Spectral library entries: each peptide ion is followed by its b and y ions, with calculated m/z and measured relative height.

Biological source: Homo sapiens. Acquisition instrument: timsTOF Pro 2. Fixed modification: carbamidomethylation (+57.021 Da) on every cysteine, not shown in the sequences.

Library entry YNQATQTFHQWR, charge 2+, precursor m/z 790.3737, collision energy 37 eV
278.114 [27] = b2; 361.198 [100] = y2; 406.172 [82] = b3; 477.209 [61] = b4; 489.257 [48] = y3; 578.257 [77] = b5;
626.316 [23] = y4; 706.315 [52] = b6; 773.384 [25] = y5; 874.432 [73] = y6; 1002.490 [30] = y7; 1103.538 [25] = y8;
1174.575 [25] = y9

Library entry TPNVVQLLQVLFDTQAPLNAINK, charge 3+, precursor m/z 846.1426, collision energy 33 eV
374.240 [32] = y3; 420.751 [75] = y8++; 445.277 [52] = y4; 535.304 [62] = y10++; 639.346 [39] = b6; 666.351 [42] = y12++;
722.893 [32] = y13++; 752.430 [13] = b7; 769.457 [69] = y7; 840.494 [100] = y8; 865.514 [26] = b8; 968.552 [12] = y9;
1205.725 [31] = b11

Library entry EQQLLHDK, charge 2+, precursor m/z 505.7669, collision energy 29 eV
258.108 [29] = b2; 262.140 [35] = y2; 386.167 [18] = b3; 399.199 [100] = y3; 499.251 [21] = b4; 512.283 [54] = y4;
612.335 [9] = b5; 625.367 [49] = y5; 749.394 [10] = b6; 753.425 [50] = y6; 864.421 [30] = b7; 881.484 [24] = y7

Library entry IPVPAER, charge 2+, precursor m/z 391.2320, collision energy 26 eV
211.144 [5] = b2; 304.162 [4] = y2; 375.199 [10] = y3; 472.251 [100] = y4; 571.320 [32] = y5; 668.373 [34] = y6

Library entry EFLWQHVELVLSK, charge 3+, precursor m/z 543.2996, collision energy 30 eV
234.145 [56] = y2; 277.118 [54] = b2; 347.229 [68] = y3; 390.202 [60] = b3; 446.297 [45] = y4; 462.779 [75] = y8++;
526.809 [100] = y9++; 559.381 [38] = y5; 619.848 [70] = y10++; 676.390 [48] = y11++; 688.424 [50] = y6; 749.924 [52] = y12++;
787.492 [45] = y7; 924.551 [12] = y8

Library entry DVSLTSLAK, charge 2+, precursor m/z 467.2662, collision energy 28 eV
215.103 [15] = b2; 218.150 [17] = y2; 302.135 [16] = b3; 331.234 [14] = y3; 415.219 [10] = b4; 418.266 [31] = y4;
519.314 [26] = y5; 632.398 [28] = y6; 719.430 [100] = y7

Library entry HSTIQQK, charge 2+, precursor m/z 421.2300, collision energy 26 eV
225.098 [59] = b2; 275.171 [59] = y2; 326.146 [12] = b3; 403.230 [49] = y3; 439.230 [80] = b4; 516.314 [29] = y4;
567.289 [48] = b5; 617.362 [36] = y5; 695.347 [49] = b6; 704.394 [100] = y6